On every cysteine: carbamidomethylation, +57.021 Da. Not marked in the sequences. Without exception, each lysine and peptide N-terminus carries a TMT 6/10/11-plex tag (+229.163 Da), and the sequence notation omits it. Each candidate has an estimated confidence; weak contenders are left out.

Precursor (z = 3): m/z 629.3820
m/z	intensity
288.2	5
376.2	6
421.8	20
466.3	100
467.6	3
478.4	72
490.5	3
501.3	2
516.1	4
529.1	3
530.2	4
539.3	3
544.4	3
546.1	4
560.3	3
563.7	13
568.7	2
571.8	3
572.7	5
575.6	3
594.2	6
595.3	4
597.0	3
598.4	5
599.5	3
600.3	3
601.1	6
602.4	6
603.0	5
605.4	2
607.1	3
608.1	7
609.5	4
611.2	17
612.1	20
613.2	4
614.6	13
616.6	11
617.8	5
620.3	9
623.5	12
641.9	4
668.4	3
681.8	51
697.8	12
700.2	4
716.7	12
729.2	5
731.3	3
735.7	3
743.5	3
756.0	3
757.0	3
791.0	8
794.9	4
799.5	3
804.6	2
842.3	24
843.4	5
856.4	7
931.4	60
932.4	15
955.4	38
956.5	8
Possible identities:
1. IALSDLIPAFQSLLR (probable, 90%)
PTMs: only the fixed ones
Precursor mass error: +0.1 ppm
Protein match: Serine/threonine-protein phosphatase 2A 65 kDa regulatory subunit A beta isoform (Ppp2r1b, Q7TNP2)
Protein positions: 290-304
Organism: Mus musculus
Fragment annotation: y2 at 288.2, y8 at 931.4, y8^2 at 466.3, b5 at 729.2, b6 at 842.3, b6^2 at 421.8, b7 at 955.4, b7^2 at 478.4, parent-H2O^3 at 623.5, b6 isotope at 843.4, y8 isotope at 932.4, b7 isotope at 956.5

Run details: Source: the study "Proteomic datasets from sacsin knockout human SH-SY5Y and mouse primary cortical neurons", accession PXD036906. Source species: Mus musculus. The protein sample was treated with trypsin for digestion. Fragmentation method: CID. Expect fragment mass errors of up to 0.5 m/z.